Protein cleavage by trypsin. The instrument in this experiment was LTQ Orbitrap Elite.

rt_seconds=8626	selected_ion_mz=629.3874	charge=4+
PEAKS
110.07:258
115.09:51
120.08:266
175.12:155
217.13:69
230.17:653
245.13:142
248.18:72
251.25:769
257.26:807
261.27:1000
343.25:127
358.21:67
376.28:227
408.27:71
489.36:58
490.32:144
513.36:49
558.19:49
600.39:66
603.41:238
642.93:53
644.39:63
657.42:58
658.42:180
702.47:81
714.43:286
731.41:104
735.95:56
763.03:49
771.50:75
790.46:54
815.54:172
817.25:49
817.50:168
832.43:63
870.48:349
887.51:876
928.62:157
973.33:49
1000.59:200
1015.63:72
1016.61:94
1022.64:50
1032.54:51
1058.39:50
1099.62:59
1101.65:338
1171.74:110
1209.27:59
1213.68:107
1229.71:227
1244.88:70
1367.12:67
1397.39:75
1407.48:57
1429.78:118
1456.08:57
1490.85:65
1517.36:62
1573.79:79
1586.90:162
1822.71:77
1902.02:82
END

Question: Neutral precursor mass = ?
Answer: It is 2513.520 Da, since (m/z − 1.00728) × 4 gives that value.

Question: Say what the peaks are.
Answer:
120.08: imm(F)
175.12: y1
230.17: whole tag
343.25: b1
358.21: int LPF
408.27: b3++
644.39: y3-NH3
790.46: y4
815.54: b3
870.48: y5-NH3
887.51: y5
928.62: b4
1000.59: y6
1101.65: y7
1229.71: y8
1586.90: y11

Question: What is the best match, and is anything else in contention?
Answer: [TMT6plex]-IK[TMT6plex]DLPFIQTLPEK[TMT6plex]ER (99%)

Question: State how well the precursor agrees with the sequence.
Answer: +0.6 ppm, based on a calculated m/z of 629.3870.

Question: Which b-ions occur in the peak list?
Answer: b1, b3 and b4.

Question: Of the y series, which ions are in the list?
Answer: y1, y4, y5, y6, y7, y8 and y11.

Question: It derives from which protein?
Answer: Ubiquitin-like domain-containing protein (MGAL_10B066642, A0A8B6GIZ8), residues 253 to 267.